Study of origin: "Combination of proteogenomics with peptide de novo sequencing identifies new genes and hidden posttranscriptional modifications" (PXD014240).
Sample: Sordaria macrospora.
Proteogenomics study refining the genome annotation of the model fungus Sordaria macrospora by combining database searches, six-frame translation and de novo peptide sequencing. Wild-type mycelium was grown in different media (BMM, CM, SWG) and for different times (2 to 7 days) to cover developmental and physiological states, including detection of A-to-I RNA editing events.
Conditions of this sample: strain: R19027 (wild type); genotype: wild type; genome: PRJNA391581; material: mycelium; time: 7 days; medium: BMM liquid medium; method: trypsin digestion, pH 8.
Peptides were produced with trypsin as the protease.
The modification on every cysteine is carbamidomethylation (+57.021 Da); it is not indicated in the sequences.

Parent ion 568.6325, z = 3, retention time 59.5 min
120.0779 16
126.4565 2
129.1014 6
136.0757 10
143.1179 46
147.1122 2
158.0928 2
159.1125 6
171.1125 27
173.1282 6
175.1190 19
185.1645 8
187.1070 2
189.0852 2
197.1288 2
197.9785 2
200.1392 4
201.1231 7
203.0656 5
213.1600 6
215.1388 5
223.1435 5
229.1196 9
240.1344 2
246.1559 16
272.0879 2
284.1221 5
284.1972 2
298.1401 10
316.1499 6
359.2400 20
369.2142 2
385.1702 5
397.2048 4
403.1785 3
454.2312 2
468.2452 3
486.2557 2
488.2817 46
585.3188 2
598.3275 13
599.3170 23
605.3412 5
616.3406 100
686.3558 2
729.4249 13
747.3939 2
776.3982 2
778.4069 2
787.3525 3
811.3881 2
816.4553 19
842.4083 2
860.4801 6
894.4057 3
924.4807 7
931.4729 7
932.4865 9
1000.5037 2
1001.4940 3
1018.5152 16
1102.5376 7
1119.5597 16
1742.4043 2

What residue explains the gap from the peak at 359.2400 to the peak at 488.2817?
A residue mass of 129.0426, that of glutamate (E), matches the observed gap of 129.0417.

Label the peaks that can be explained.
175.1190 -> y1 +R; 246.1559 -> y2 +A; 359.2400 -> y3 +I; 488.2817 -> y4 +E; 616.3406 -> y5 +Q; 729.4249 -> y6 +I; 816.4553 -> y7 +S; 1018.5152 -> y9 +SD; 1119.5597 -> y10 +T; 171.1125 -> b2 +AV; 284.1972 -> b3 +I; 486.2557 -> b5 +DS; 585.3188 -> b6 +V; 158.0928 -> y1-NH3; 598.3275 -> y5-H2O; 599.3170 -> y5-NH3; 1000.5037 -> y9-H2O; 1001.4940 -> y9-NH3; 1102.5376 -> y10-NH3; 468.2452 -> b5-H2O; 143.1179 -> a2; 159.1125 -> internal SV-CO; 173.1282 -> internal VT-CO; 185.1645 -> internal VI-CO; 187.1070 -> internal SV; 189.0852 -> internal TS; 201.1231 -> internal VT; 203.0656 -> internal DS; 213.1600 -> internal VI; 229.1196 -> internal ID; 298.1401 -> internal IDS-H2O; 316.1499 -> internal IDS; 403.1785 -> internal DSVT

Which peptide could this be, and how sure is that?
* AVIDSVTSDSIQEIAR (very strong)

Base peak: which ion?
m/z 616.3406 is identified as y5, representing the last 5 residues (QEIAR), charge 1+.

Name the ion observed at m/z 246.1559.
m/z: 246.1559 | Ion: y2 | Description: the last 2 residues (AR), charge 1+